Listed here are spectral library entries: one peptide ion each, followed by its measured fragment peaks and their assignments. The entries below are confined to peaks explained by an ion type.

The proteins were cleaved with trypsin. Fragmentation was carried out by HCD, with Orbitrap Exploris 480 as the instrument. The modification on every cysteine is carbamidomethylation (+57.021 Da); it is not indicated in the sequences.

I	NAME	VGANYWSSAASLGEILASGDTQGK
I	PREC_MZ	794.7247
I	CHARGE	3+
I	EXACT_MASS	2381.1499
129.102[58%] = a_2+
130.085[16%] = y_1-NH3+
136.075[84%] = imm Y
143.117[20%] = internal LG-CO
147.112[26%] = y_1+
157.133[16%] = internal LA-CO
159.091[29%] = imm W
171.112[30%] = internal LG
185.128[17%] = internal LA
187.070[27%] = internal GE
201.122[24%] = internal SL
204.134[23%] = y_2+
228.132[14%] = b_3+
300.153[21%] = internal LGE
332.192[17%] = y_3+
433.244[22%] = y_4+
548.254[16%] = y_5+
605.282[43%] = y_6+
674.297[17%] = b_6-NH3+
691.312[15%] = b_6+
692.316[94%] = y_7+
763.352[100%] = y_8+
876.440[76%] = y_9+
1007.449[14%] = b_10+
1076.471[23%] = b_11-H2O+
1175.578[16%] = y_12+
1393.640[22%] = b_14+
P(correct): 0.99

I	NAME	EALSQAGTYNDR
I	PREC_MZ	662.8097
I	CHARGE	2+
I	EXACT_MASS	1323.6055
136.075[26%] = imm Y
173.092[34%] = a_2+
175.119[56%] = y_1+
183.076[19%] = b_2-H2O+
201.086[76%] = b_2+
296.158[13%] = b_3-H2O+
383.195[14%] = b_4-H2O+
567.251[16%] = y_4+
725.318[82%] = y_6+
796.356[100%] = y_7+
907.389[18%] = y_8-NH3+
924.415[38%] = y_8+
1011.445[80%] = y_9+
1124.523[14%] = y_10+
P(correct): 0.99

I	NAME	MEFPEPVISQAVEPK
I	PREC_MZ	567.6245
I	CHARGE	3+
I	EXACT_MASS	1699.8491
120.080[100%] = imm F
129.101[88%] = y_1-H2O+
130.085[27%] = y_1-NH3+
143.117[68%] = internal AV-CO
147.112[52%] = y_1+
169.132[33%] = internal PV-CO
171.111[25%] = internal AV
173.128[34%] = internal IS-CO
197.127[34%] = internal PV
199.107[16%] = internal PE-CO
201.122[39%] = internal IS
216.096[22%] = internal SQ
227.101[46%] = internal PE
233.094[26%] = a_2+
244.164[94%] = y_2+
261.089[56%] = b_2+
287.135[20%] = internal SQA
324.153[17%] = internal PEP
355.196[42%] = y_3-H2O+
374.166[24%] = internal EFP
408.153[24%] = b_3+
423.224[26%] = internal PEPV
543.311[29%] = y_5+
634.245[38%] = b_5+
758.402[69%] = y_7+
830.363[21%] = b_7+
871.483[38%] = y_8+
P(correct): 0.99

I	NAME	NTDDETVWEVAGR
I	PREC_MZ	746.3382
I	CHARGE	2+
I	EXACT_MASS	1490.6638
129.064[15%] = internal AG
158.092[10%] = y_1-NH3+
159.091[11%] = imm W
175.118[43%] = y_1+
188.102[45%] = a_2+
198.087[13%] = b_2-H2O+
199.070[11%] = b_2-NH3+
201.122[27%] = internal TV
216.096[43%] = b_2+
229.116[19%] = internal EV
232.139[18%] = y_2+
303.175[28%] = y_3+
332.106[9%] = internal TDD
402.243[26%] = y_4+
531.286[31%] = y_5+
717.362[100%] = y_6+
816.431[39%] = y_7+
917.479[49%] = y_8+
1046.513[27%] = y_9+
1161.545[32%] = y_10+
1276.573[59%] = y_11+
P(correct): 0.99